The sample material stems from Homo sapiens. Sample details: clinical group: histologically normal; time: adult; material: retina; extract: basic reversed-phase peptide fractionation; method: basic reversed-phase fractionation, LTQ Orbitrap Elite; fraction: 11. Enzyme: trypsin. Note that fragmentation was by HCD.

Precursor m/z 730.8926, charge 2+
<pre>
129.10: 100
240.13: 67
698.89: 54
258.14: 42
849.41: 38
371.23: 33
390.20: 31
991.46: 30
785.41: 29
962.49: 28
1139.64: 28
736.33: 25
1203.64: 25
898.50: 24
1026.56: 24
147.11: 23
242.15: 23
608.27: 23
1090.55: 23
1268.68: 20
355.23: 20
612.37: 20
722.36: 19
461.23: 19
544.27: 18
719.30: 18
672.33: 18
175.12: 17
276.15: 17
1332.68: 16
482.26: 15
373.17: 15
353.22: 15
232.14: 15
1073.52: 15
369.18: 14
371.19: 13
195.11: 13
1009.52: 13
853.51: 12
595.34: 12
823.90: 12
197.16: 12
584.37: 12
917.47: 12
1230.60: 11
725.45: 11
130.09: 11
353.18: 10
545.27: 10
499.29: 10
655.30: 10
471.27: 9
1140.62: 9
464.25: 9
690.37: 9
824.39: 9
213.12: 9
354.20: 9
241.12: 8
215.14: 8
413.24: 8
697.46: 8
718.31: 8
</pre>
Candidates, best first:
1. KEIQLLQM[+15.9949]ANEK	0.99
Formula: C62H109N17O21S
Calculated mass: 1459.7705 Da
Precursor mass error: +0.1 ppm
Protein match: TBC1 domain family member 24 (TBC1D24, Q9ULP9)
Protein positions: 298-309
Identified fragments:
129.10,y1-H2O
130.09,y1-NH3
147.11,y1
240.13,b2-H2O
241.12,b2-NH3
242.15,internal IQ
258.14,b2
276.15,y2
353.18,internal EIQ-H2O
353.22,b3-H2O
354.20,b3-NH3
355.23,internal IQL
371.19,internal EIQ
371.23,b3
373.17,y3-NH3
390.20,y3
461.23,y4
482.26,b4-NH3
499.29,b4
544.27,y5-CH4SO
584.37,a5
595.34,b5-NH3
608.27,y5
612.37,b5
672.33,y6-CH4SO
697.46,a6
698.89,prec-CH4SO++
718.31,y6-H2O
719.30,y6-NH3
725.45,b6
736.33,y6
785.41,y7-CH4SO
849.41,y7
853.51,b7
898.50,y8-CH4SO
962.49,y8
1026.56,y9-CH4SO
1073.52,y9-NH3
1090.55,y9
1139.64,y10-CH4SO
1203.64,y10
1268.68,y11-CH4SO
1332.68,y11